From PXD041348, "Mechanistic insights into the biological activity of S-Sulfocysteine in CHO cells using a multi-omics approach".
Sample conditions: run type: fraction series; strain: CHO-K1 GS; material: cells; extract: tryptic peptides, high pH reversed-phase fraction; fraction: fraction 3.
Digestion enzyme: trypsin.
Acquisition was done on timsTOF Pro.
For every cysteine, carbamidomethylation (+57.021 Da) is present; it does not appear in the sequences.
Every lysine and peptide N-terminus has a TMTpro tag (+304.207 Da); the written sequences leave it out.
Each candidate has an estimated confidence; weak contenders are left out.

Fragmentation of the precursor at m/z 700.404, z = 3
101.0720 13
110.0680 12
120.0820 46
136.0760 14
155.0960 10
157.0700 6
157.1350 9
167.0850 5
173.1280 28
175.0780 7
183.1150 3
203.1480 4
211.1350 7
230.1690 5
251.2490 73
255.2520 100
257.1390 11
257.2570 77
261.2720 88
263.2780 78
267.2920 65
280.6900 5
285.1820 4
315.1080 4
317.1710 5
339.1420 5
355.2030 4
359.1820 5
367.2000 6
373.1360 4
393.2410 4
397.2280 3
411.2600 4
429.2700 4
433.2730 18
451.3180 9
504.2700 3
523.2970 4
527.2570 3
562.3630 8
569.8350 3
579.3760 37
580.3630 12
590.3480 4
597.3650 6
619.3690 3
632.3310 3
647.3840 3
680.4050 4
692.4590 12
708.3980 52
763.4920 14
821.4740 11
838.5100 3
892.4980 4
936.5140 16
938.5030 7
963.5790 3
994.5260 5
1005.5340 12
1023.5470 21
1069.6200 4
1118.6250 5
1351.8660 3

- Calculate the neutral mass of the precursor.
  It comes to 2098.190 Da, via (m/z − 1.00728) × 3.

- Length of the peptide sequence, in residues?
  It has 13 residues.

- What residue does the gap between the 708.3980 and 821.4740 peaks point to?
  The gap comes to 113.0760. The residue that fits is leucine or isoleucine (L/I), residue mass 113.0841.

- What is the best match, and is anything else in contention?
  #1 QFQLDSLEAALQK (very high)

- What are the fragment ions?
  451.3180 y1 +K, 579.3760 y2 +Q, 692.4590 y3 +L, 763.4920 y4 +A, 963.5790 y6 +EA, 433.2730 b1 +Q, 708.3980 b3 +FQ, 821.4740 b4 +L, 936.5140 b5 +D, 1023.5470 b6 +S, 1005.5340 b6-H2O, 1118.6250 b7-H2O, 680.4050 a3, 101.0720 Q immonium, 120.0820 F immonium

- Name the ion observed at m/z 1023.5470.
  m/z 1023.5470 is identified as b6, representing the first 6 residues (QFQLDS), charge 1+.